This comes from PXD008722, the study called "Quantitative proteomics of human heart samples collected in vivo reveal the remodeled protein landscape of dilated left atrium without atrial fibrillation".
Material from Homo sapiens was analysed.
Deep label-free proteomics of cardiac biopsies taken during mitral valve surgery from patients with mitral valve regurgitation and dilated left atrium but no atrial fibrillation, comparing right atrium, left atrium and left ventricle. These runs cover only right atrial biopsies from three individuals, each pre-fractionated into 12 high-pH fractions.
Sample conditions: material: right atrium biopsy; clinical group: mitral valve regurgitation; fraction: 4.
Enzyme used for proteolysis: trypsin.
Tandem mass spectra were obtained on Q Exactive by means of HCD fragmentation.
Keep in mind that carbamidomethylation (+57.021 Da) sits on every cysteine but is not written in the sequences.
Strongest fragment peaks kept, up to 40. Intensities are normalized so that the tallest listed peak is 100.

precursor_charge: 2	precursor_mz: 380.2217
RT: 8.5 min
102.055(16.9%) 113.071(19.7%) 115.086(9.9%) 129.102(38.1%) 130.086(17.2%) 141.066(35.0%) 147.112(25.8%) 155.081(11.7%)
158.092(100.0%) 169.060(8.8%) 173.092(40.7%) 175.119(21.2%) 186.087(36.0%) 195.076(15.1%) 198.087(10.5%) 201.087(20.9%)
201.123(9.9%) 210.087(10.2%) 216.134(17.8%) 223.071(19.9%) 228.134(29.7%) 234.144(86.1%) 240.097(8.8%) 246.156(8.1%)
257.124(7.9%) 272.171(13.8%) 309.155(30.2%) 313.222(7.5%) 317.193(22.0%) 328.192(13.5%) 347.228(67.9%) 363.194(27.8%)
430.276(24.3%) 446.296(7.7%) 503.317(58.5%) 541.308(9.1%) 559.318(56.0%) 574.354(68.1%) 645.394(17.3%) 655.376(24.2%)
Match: NAAGVISK, high, 99%
Modified residues: none
Calculated mass: 758.4287 Da
Bonds covered: 7 of 7
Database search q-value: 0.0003
Protein: Titin (TTN, Q8WZ42)
Protein's organism: Homo sapiens
Peaks accounted for:
129.102,y1-H2O
130.086,y1-NH3
147.112,y1
158.092,a2
169.060,b2-NH3
186.087,b2
201.123,internal-IS
216.134,y2-H2O
228.134,internal-AGV
234.144,y2
240.097,b3-NH3
257.124,b3
347.228,y3
446.296,y4
503.317,y5
574.354,y6
645.394,y7